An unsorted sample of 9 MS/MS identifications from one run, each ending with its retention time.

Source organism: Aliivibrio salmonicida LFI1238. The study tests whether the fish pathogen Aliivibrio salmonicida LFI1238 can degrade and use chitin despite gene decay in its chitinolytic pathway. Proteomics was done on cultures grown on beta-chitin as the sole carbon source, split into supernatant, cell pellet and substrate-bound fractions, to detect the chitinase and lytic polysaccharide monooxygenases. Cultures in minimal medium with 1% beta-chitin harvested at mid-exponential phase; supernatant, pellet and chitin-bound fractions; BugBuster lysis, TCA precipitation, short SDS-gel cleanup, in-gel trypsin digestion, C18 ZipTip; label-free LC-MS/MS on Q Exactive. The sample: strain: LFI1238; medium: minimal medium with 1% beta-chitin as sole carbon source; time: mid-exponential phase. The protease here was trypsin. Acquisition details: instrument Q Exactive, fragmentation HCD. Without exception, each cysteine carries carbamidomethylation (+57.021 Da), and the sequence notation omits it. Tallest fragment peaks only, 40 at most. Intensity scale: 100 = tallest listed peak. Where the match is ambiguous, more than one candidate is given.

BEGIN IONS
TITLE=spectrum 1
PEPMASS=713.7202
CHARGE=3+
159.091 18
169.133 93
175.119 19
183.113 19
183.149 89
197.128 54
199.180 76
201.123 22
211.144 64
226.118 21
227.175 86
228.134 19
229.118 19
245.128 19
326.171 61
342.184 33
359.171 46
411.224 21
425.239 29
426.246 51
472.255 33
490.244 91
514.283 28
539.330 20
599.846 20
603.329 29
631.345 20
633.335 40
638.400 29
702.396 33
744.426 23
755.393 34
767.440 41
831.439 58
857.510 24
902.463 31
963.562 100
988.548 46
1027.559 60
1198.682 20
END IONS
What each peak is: 175.119 -> y1 +R | 490.244 -> y4 +PM(+15.99)A | 603.329 -> y5 +I | 702.396 -> y6 +V | 831.439 -> y7 +E | 1027.559 -> y9 +PV | 514.283 -> y9²⁺ | 228.134 -> b2 +QV | 755.393 -> b7 | 902.463 -> b8 +F | 426.246 -> y4-CH4SO | 539.330 -> y5-CH4SO | 638.400 -> y6-CH4SO | 767.440 -> y7-CH4SO | 963.562 -> y9-CH4SO | 326.171 -> PVE internal | 425.239 -> PVEV internal
What it could be:
#1 QVDILGEFPLPVEVIPM(+15.99)AR (99%)
Probable co-eluting peptide: LIPLMILNALEGK, charge 2, m/z 712.93; its peaks: 227.175 -> b2 | 631.345 -> y6 | 744.426 -> y7 | 857.510 -> y8 | 988.548 -> y9 | 1198.682 -> y11
Elution time: 66.4 minutes

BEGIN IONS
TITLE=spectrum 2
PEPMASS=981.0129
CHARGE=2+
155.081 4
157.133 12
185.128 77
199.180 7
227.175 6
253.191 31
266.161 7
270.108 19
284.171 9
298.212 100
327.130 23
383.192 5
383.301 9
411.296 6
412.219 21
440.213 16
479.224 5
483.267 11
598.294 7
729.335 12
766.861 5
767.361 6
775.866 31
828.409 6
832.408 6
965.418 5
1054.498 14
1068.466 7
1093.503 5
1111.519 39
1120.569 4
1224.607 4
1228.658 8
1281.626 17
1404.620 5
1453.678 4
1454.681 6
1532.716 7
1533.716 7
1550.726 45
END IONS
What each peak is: 284.171 -> y2 +HK | 483.267 -> y4 +QA | 598.294 -> y5 +D | 729.335 -> y6 +M | 828.409 -> y7 +V | 1054.498 -> y9 +PE | 1111.519 -> y10 +G | 1224.607 -> y11 +I | 1281.626 -> y12 +G | 1453.678 -> y14 +GD | 1550.726 -> y15 +P | 775.866 -> y15²⁺ | 832.408 -> y16²⁺ +L | 185.128 -> b2 +IA | 298.212 -> b3 +I | 411.296 -> b4 +L | 266.161 -> y2-H2O | 1093.503 -> y10-H2O | 1532.716 -> y15-H2O | 766.861 -> y15-H2O²⁺ | 157.133 -> a2 | 383.301 -> a4 | 155.081 -> PG internal | 199.180 -> IL-CO internal | 227.175 -> IL internal | 270.108 -> PGD internal | 327.130 -> PGDG internal | 383.192 -> LPGD internal | 440.213 -> PGDGI internal | 767.361 -> y15-H2O²⁺ 13C | 1454.681 -> y14 13C | 1533.716 -> y15-H2O 13C
What it could be:
#1 IAILPGDGIGPEVMDQAHK (99%)
Elution time: 39.6 minutes

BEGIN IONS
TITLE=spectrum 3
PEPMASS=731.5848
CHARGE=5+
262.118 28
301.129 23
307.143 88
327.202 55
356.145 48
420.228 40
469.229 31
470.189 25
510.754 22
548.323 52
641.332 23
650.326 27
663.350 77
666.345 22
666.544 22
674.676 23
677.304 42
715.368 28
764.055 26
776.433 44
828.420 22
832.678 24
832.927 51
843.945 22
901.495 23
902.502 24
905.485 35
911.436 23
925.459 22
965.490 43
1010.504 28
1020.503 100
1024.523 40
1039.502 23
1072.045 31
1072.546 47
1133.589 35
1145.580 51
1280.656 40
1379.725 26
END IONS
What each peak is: 307.143 -> y2 +CK | 420.228 -> y3 +I | 548.323 -> y4 +K | 663.350 -> y5 +D | 776.433 -> y6 +I | 1020.503 -> y8 +DE | 510.754 -> y8²⁺ | 1133.589 -> y9 +I | 1280.656 -> y10 +F | 1379.725 -> y11 +V | 843.945 -> y14²⁺ +HGI | 965.490 -> y16²⁺ +EN | 1072.045 -> y18²⁺ +NV | 1145.580 -> y19²⁺ +F | 764.055 -> y19³⁺ | 666.345 -> y28⁵⁺ | 327.202 -> b3 +LVN | 1072.546 -> b19-H2O²⁺ | 262.118 -> FN internal | 356.145 -> PEE internal | 469.229 -> PEEL internal | 470.189 -> NPEE internal | 666.544 -> y28⁵⁺ 13C
What it could be:
#1 LVNPEELKEQAIFNVENHGIVFIDEIDKICK (99%)
Elution time: 55.3 minutes

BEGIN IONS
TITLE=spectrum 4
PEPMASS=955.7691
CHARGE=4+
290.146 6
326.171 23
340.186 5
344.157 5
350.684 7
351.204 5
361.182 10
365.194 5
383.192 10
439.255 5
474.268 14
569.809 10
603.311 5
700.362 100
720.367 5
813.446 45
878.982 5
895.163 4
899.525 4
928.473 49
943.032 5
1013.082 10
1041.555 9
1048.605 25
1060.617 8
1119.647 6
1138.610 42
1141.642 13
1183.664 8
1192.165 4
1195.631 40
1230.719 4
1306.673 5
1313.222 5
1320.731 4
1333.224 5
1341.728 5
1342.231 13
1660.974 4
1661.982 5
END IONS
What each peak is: 290.146 -> y2 +DR | 361.182 -> y3 +A | 474.268 -> y4 +L | 603.311 -> y5 +E | 700.362 -> y6 +P | 350.684 -> y6²⁺ | 813.446 -> y7 +L | 928.473 -> y8 +D | 1041.555 -> y9 +I | 1138.610 -> y10 +P | 569.809 -> y10²⁺ | 1195.631 -> y11 +G | 1060.617 -> b10 | 1230.719 -> b12 +GI | 1660.974 -> b16 | 899.525 -> b17²⁺ +H | 1013.082 -> b19²⁺ +NI | 1048.605 -> b20²⁺ +A | 1141.642 -> b21²⁺ +W | 1192.165 -> b22²⁺ +T | 1313.222 -> b24²⁺ +NQ | 1341.728 -> b25²⁺ +G | 344.157 -> y3-NH3 | 1306.673 -> y12-NH3 | 1183.664 -> b22-NH3²⁺ | 1333.224 -> b25-NH3²⁺ | 326.171 -> PID internal | 340.186 -> LPE internal | 365.194 -> LHN internal | 383.192 -> GPID internal | 439.255 -> PIDL internal | 1342.231 -> b25²⁺ 13C | 1661.982 -> b16 13C
What it could be:
#1 LVKPHGTVLDGIFGLLHNIAWTNQGPIDLPELADR (99%)
Elution time: 65.4 minutes

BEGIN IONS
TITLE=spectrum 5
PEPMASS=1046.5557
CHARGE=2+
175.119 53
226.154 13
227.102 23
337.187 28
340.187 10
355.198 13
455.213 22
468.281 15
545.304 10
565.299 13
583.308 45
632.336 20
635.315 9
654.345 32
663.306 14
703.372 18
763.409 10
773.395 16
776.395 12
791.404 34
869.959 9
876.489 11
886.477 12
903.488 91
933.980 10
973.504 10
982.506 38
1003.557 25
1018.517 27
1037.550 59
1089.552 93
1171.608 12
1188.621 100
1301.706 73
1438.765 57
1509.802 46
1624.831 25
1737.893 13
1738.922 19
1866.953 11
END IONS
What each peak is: 175.119 -> y1 +R | 545.304 -> y4 +QLE | 632.336 -> y5 +S | 703.372 -> y6 +A | 903.488 -> y8 +SI | 1018.517 -> y9 +D | 1089.552 -> y10 +A | 1188.621 -> y11 +V | 1301.706 -> y12 +L | 1438.765 -> y13 +H | 1509.802 -> y14 +A | 1624.831 -> y15 +D | 1866.953 -> y17 +EL | 933.980 -> y17²⁺ | 982.506 -> y18²⁺ +P | 226.154 -> b2 +KP | 355.198 -> b3 +E | 468.281 -> b4 +L | 583.308 -> b5 +D | 654.345 -> b6 +A | 791.404 -> b7 +H | 1003.557 -> b9 +LV | 973.504 -> y18-H2O²⁺ | 337.187 -> b3-H2O | 565.299 -> b5-H2O | 773.395 -> b7-H2O | 886.477 -> b8-H2O | 1171.608 -> b11-H2O | 763.409 -> a7 | 1037.550 -> precursor-H2O²⁺ | 227.102 -> PE internal | 340.187 -> PEL internal | 455.213 -> PELD internal | 663.306 -> PELDAH internal
What it could be:
#1 KPELDAHLVADSIASQLER (99%)
Elution time: 39.1 minutes

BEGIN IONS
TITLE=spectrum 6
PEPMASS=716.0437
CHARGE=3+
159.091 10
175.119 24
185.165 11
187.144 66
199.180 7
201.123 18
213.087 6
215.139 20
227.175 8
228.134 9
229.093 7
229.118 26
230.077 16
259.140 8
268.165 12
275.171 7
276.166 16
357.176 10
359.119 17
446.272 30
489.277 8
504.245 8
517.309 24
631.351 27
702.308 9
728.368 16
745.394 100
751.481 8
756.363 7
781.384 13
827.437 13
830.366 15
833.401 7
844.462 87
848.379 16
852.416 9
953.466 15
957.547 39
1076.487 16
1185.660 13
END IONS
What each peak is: 175.119 -> y1 +R | 276.166 -> y2 +T | 446.272 -> y4 +GI | 517.309 -> y5 +A | 631.351 -> y6 +N | 745.394 -> y7 +N | 844.462 -> y8 +V | 957.547 -> y9 +L | 1185.660 -> y11 +DI | 215.139 -> b2 +TI | 848.379 -> b8 | 1076.487 -> b10 +ID | 259.140 -> y2-NH3 | 728.368 -> y7-NH3 | 827.437 -> y8-NH3 | 702.308 -> b6-H2O | 830.366 -> b8-H2O | 187.144 -> a2 | 199.180 -> IL-CO internal | 201.123 -> ID-CO internal | 227.175 -> IL internal | 228.134 -> IN internal | 229.093 -> NN internal | 229.118 -> ID internal | 230.077 -> ND internal | 357.176 -> GAID internal | 359.119 -> NDE internal
What it could be:
#1 TINDEFGAIDILVNNAGITR (99%)
Probable co-eluting peptide: ATIVADSIPDLVTAYESLNR, charge 3, m/z 716.71; its peaks: 489.277 -> y4 | 781.384 -> y6 | 852.416 -> y7 | 953.466 -> y8
Elution time: 61.8 minutes

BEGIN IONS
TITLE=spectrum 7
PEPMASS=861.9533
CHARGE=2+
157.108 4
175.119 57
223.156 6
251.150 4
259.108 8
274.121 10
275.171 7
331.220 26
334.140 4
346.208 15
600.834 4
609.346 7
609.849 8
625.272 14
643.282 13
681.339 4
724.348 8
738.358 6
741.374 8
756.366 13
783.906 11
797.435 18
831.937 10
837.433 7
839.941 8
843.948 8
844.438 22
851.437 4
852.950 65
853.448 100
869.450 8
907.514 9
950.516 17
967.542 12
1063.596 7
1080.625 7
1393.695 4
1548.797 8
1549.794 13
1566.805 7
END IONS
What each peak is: 175.119 -> y1 +R | 331.220 -> y2 +R | 741.374 -> y6 | 967.542 -> y8 +II | 1080.625 -> y9 +I | 609.346 -> y10²⁺ +H | 797.435 -> y14²⁺ | 334.140 -> b3 +EFG | 643.282 -> b6 +ATH | 756.366 -> b7 +I | 869.450 -> b8 +I | 1548.797 -> b14 | 157.108 -> y1-H2O | 724.348 -> y6-NH3 | 837.433 -> y7-NH3 | 950.516 -> y8-NH3 | 1063.596 -> y9-NH3 | 600.834 -> y10-NH3²⁺ | 259.108 -> b2-H2O | 625.272 -> b6-H2O | 738.358 -> b7-H2O | 851.437 -> b8-H2O | 852.950 -> precursor-H2O²⁺ | 853.448 -> precursor-NH3²⁺ | 223.156 -> HI-CO internal | 251.150 -> HI internal | 609.849 -> y10²⁺ 13C | 1549.794 -> b14 13C
What it could be:
#1 EFGATHIIIGHSERR (99%)
Elution time: 16.9 minutes

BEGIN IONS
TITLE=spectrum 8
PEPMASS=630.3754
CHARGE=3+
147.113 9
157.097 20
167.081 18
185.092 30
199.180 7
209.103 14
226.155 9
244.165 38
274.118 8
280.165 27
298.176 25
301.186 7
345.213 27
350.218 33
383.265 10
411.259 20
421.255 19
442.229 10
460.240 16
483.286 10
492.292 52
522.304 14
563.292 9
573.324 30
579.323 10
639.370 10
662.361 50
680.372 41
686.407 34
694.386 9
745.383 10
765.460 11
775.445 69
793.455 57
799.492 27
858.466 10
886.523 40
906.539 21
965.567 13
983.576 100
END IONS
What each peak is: 147.113 -> y1 +K | 244.165 -> y2 +P | 345.213 -> y3 +T | 460.240 -> y4 +D | 573.324 -> y5 +I | 686.407 -> y6 +L | 799.492 -> y7 +L | 886.523 -> y8 +S | 983.576 -> y9 +P | 492.292 -> y9²⁺ | 350.218 -> b3 +VLH | 421.255 -> b4 +A | 522.304 -> b5 +T | 579.323 -> b6 +G | 680.372 -> b7 +T | 793.455 -> b8 +L | 906.539 -> b9 +I | 226.155 -> y2-H2O | 442.229 -> y4-H2O | 965.567 -> y9-H2O | 483.286 -> y9-H2O²⁺ | 662.361 -> b7-H2O | 775.445 -> b8-H2O | 765.460 -> a8 | 157.097 -> PS-CO internal | 167.081 -> PS-H2O internal | 185.092 -> PS internal | 209.103 -> HA internal | 280.165 -> IPS-H2O internal | 298.176 -> IPS internal | 411.259 -> LIPS internal | 639.370 -> PSLLID internal
What it could be:
#1 VLHATGTLIPSLLIDTPK (99%)
Elution time: 44.6 minutes

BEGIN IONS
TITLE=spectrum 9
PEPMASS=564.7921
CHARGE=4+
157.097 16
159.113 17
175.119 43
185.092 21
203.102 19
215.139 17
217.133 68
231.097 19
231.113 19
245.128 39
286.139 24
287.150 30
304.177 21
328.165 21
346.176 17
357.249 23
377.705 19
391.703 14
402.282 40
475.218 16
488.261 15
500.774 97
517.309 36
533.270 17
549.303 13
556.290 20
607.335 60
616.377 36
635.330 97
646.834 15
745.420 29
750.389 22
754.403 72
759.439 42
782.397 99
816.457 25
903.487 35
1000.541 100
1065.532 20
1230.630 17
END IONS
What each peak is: 175.119 -> y1 +R | 402.282 -> y3 +VK | 517.309 -> y4 +D | 616.377 -> y5 +V | 745.420 -> y6 +E | 816.457 -> y7 +A | 903.487 -> y8 +S | 1000.541 -> y9 +P | 500.774 -> y9²⁺ | 1230.630 -> y11 +TE | 304.177 -> b2 +FR | 488.261 -> b4 +PS | 635.330 -> b5 +F | 782.397 -> b6 +F | 391.703 -> b6²⁺ | 556.290 -> y10-H2O²⁺ | 287.150 -> b2-NH3 | 607.335 -> a5 | 754.403 -> a6 | 157.097 -> PS-CO internal | 185.092 -> PS internal | 203.102 -> TE-CO internal | 217.133 -> FP-CO internal | 231.097 -> TE internal | 245.128 -> FP internal | 328.165 -> PFT-H2O internal | 346.176 -> PFT internal | 475.218 -> PFTE internal
What it could be:
#1 FRPSFFPFTEPSAEVDVKR (99%)
Elution time: 38.2 minutes